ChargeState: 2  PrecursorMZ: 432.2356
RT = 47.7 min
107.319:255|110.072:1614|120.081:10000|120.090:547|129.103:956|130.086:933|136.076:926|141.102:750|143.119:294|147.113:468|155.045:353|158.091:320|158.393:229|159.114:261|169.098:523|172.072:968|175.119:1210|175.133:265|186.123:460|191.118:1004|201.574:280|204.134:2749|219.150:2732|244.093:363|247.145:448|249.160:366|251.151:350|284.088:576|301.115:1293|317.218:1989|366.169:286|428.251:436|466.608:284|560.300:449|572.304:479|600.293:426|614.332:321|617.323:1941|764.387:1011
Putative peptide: VFGNEIK[Carbamidomethyl], tentative; or VFGNE[Carbamidomethyl]IK, doubtful
Localization is not certain.
Measured neutral mass: 862.457 Da
Explained peaks for the leading candidate: Imm-F = 120.08; internal-GN = 172.07; y1-H2O = 186.12; y1 = 204.13; a2 = 219.15; internal-NE = 244.09; b2 = 247.15; internal-GNE = 301.12; y2 = 317.22; y3-H2O = 428.25; y4 = 560.30; y5-NH3 = 600.29; y5 = 617.32; y6 = 764.39

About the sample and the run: The study covers Escherichia coli and Homo sapiens. Experimental condition: strain: HEK-293; material: cells; method: Q Exactive, data-dependent HCD, unlabeled. Proteolysis: trypsin. The peptide ions were fragmented by HCD.